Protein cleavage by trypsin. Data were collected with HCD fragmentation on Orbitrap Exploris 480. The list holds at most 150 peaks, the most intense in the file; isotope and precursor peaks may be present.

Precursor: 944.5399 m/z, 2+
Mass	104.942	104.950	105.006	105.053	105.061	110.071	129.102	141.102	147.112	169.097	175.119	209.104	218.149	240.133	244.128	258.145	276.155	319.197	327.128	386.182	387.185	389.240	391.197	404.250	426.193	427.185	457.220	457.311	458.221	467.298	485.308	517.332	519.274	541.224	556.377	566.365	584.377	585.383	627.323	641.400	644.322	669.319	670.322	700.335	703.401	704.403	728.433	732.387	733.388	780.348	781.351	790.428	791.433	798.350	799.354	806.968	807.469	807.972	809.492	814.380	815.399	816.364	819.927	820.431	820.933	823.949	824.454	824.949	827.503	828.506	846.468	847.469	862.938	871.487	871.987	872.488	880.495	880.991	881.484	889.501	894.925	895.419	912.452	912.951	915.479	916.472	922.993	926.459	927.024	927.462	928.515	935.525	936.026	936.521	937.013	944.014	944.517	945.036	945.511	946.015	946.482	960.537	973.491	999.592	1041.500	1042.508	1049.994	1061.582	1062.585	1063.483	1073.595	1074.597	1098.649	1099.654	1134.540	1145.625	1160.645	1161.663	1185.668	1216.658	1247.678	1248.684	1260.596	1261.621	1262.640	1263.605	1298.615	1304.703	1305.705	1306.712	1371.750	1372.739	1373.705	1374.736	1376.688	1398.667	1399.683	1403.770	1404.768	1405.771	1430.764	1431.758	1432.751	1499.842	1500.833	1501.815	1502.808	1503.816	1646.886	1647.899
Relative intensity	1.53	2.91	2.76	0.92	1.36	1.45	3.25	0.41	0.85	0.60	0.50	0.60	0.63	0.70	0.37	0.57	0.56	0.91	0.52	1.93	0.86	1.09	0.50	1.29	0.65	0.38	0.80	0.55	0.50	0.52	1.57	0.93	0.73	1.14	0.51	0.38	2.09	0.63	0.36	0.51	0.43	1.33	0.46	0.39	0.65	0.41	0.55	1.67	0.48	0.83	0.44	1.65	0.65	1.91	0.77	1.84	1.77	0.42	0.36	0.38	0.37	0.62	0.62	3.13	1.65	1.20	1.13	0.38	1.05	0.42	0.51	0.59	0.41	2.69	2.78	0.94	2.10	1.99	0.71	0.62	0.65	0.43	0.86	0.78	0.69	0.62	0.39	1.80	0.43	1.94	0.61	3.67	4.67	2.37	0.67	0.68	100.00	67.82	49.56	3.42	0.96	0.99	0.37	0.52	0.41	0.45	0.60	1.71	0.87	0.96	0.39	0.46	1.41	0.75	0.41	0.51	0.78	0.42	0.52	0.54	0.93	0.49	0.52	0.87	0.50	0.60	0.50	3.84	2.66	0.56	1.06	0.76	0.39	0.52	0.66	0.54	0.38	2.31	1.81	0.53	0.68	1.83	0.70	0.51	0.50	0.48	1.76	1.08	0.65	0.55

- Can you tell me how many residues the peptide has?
  Residues: 19.

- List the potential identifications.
  KLGSVVGSVTAVSGEKLEK
Assignment confidence: confident, 99%
Competing matches: none close

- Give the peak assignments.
  129.102 y(1)-H2O, 147.112 y(1), 244.128 int. GSV, 258.145 y(2)-H2O, 276.155 y(2), 389.240 y(3), 457.311 a(5), 467.298 b(5)-H2O, 485.308 b(5), 517.332 y(4), 556.377 a(6), 566.365 b(6)-H2O, 584.377 b(6), 585.383 b(6) iso1, 641.400 b(7), 703.401 y(6), 704.403 y(6) iso1, 728.433 b(8), 790.428 y(7), 791.433 y(7) iso1, 806.968 b(17)(2+), 807.469 b(17)(2+) iso1, 807.972 b(17)(2+) iso2, 809.492 b(9)-H2O, 823.949 y(17)(2+), 824.454 y(17)(2+) iso1, 824.949 y(17)(2+) iso2, 827.503 b(9), 828.506 b(9) iso1, 871.487 b(18)(2+), 871.987 b(18)(2+) iso1, 872.488 b(18)(2+) iso2, 880.495 y(18)(2+), 880.991 y(18)(2+) iso1, 889.501 y(8), 935.525 precursor-H2O(2+), 936.026 precursor-NH3(2+), 936.521 precursor-NH3(2+) iso1, 960.537 y(9), 999.592 b(11), 1061.582 y(10), 1062.585 y(10) iso1, 1098.649 b(12), 1099.654 b(12) iso1, 1160.645 y(11), 1185.668 b(13), 1247.678 y(12), 1248.684 y(12) iso1, 1304.703 y(13), 1305.705 y(13) iso1, 1306.712 y(13) iso2, 1371.750 b(15), 1403.770 y(14), 1404.768 y(14) iso1, 1405.771 y(14) iso2, 1499.842 b(16), 1500.833 b(16) iso1, 1646.886 y(17), 1647.899 y(17) iso1

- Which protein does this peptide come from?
  TonB-dependent Receptor Plug Domain protein (BILFYP9_00454, A0A6N2R4F3, Bacteroides intestinalis), residues 110 to 128 (shared; other genes: 4).

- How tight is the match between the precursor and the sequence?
  Error in ppm: -1.3 (calculated m/z 944.5411).

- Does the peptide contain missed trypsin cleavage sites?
  missed=2; after K1 and K16.

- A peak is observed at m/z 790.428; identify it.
  m/z 790.428 is labelled y(7), which refers to the last 7 residues (SGEKLEK), charge 1+.